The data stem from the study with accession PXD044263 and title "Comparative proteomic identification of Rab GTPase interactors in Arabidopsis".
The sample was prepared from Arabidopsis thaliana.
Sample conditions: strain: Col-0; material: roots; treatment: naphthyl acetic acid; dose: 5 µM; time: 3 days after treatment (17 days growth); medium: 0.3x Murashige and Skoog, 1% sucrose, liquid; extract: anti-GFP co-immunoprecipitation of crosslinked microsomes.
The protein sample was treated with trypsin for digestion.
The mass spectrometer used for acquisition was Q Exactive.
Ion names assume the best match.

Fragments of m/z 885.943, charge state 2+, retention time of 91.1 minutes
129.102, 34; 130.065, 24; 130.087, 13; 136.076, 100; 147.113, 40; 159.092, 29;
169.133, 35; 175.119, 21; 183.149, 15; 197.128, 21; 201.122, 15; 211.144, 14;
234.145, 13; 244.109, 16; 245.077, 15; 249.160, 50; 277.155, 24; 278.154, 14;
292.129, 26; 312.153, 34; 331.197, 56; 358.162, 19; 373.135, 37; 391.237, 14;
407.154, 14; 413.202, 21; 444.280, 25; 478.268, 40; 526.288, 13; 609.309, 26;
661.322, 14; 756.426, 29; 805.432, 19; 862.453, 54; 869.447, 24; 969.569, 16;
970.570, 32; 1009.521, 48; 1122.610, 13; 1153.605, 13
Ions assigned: y1-H2O 129.102 | y1-NH3 130.087 | imm. Y 136.076 | y1 147.113 | internal-PV-CO 169.133 | internal-PV 197.128 | internal-SL 201.122 | internal-DE 245.077 | a2 249.160 | b2 277.155 | y2 278.154 | internal-YQ 292.129 | internal-DEI 358.162 | internal-QDE 373.135 | y3 391.237 | internal-YQD 407.154 | y4 478.268 | y5 609.309 | y7 805.432 | y8 862.453 | y9 1009.521 | y10 1122.610
Likeliest peptide: IYQDEIFGPVMSLMK
Confidence: 99%
PTMs: none
Elemental formula: C81H127N17O23S2
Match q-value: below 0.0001